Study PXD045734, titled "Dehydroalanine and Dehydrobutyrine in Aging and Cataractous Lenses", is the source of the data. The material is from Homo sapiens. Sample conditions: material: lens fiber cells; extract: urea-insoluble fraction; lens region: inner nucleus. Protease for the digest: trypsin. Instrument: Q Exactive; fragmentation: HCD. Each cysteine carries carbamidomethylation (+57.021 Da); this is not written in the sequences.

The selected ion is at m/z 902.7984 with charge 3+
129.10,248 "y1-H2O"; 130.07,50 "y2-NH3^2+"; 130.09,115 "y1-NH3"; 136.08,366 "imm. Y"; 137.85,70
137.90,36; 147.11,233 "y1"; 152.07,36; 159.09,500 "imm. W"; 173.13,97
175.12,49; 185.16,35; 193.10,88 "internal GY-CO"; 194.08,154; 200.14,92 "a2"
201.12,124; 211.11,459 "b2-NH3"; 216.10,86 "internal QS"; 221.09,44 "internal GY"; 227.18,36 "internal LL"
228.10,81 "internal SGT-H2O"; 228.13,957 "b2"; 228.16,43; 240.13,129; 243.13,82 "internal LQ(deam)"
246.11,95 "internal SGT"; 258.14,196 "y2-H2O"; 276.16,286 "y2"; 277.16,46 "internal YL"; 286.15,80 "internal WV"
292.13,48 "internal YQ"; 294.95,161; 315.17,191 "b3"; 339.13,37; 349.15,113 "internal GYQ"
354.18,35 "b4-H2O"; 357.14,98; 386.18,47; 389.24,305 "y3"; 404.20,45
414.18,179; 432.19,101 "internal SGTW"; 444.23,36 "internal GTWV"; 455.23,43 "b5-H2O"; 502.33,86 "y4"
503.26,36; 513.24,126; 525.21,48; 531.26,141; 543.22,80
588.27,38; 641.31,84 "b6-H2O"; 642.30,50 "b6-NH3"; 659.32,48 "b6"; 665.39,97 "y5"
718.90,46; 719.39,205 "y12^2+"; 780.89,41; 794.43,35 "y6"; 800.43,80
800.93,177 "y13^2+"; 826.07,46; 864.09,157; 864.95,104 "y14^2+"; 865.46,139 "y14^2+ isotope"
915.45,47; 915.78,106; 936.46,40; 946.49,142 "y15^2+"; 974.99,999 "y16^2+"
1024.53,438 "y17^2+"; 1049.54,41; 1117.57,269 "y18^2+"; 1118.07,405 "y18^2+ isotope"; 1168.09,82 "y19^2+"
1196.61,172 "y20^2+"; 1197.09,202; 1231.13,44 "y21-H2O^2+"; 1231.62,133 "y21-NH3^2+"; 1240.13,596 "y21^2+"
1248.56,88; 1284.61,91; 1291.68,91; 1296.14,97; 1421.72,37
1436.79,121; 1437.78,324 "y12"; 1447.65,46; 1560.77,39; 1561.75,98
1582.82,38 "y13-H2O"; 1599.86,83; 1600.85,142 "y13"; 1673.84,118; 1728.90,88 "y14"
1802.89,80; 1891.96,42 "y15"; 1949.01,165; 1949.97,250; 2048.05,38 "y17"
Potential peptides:
1. VQSGTWVGYQYPGYRGLQ(deam)YLLEK | confident, 98%
Mods: deamidation on Q18
Chemical formula: C127H184N30O36
Monoisotopic mass: 2705.3490 Da
Precursor mass error: +9.0 ppm
Bonds covered: 16 of 22
Source protein: Beta-crystallin B2 (CRYBB2, P43320)
Residues whose order the peaks leave open: V1-Q2, P12-L17